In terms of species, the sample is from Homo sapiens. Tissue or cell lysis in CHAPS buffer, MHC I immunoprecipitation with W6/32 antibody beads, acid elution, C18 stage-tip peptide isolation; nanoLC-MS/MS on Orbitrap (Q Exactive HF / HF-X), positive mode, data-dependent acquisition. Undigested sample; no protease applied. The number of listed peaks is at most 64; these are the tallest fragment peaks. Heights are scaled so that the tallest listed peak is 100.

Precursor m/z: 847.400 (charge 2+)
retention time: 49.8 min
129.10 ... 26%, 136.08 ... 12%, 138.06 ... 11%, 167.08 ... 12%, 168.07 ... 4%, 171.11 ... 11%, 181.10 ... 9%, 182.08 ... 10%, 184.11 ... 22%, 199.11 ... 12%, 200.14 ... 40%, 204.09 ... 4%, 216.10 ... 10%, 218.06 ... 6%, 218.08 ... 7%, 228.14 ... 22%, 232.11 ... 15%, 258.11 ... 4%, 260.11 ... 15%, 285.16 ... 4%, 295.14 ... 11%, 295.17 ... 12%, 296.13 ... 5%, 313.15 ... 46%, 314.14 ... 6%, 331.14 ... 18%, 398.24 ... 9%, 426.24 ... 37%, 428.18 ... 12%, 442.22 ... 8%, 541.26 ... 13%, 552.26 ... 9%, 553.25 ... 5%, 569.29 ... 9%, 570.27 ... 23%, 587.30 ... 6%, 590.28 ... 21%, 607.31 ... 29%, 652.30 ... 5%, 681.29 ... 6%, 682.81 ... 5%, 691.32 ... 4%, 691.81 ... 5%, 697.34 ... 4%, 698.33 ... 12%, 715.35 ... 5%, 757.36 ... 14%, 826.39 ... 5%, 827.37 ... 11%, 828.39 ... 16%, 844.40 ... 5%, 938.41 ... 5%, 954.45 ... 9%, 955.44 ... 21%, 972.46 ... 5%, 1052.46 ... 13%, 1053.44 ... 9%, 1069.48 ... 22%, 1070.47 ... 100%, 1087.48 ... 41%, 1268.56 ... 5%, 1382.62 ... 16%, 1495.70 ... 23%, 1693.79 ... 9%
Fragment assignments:
m/z 182.08: y_1 +Y
m/z 607.31: y_5
m/z 260.11: b_2 +QM
m/z 331.14: b_3 +A
m/z 587.30: b_5 +KQ
m/z 715.35: b_6 +Q
m/z 844.40: b_7 +E
m/z 972.46: b_8 +Q
m/z 1087.48: b_9 +D
m/z 590.28: y_5-NH3
m/z 442.22: b_4-NH3
m/z 569.29: b_5-H2O
m/z 570.27: b_5-NH3
m/z 697.34: b_6-H2O
m/z 698.33: b_6-NH3
m/z 826.39: b_7-H2O
m/z 827.37: b_7-NH3
m/z 954.45: b_8-H2O
m/z 955.44: b_8-NH3
m/z 1069.48: b_9-H2O
m/z 1070.47: b_9-NH3
m/z 1268.56: b_11-NH3
m/z 1382.62: b_12-NH3
m/z 691.32: b_12-H2O^2
m/z 691.81: b_12-NH3^2
m/z 1495.70: b_13-NH3
m/z 232.11: a_2
m/z 1693.79: precursor
m/z 171.11: int PT-CO
m/z 181.10: int PT-H2O
m/z 199.11: int PT
m/z 200.14: int AK
m/z 216.10: int TN
m/z 228.14: int NL
m/z 258.11: int QE
m/z 295.14: int PTN-H2O
m/z 296.13: int DPT-H2O
m/z 313.15: int PTN
m/z 314.14: int DPT
m/z 426.24: int PTNL
m/z 428.18: int DPTN
m/z 136.08: Imm-Y
Shortlist: {"QMAKQQEQDPTNLY": 0.99}
Modifications: none; Elemental formula: C71H112N20O26S; Share of listed intensity explained: 76%; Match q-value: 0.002; Residues whose order the peaks leave open: Q1-M2, K4-Q5, P10-L13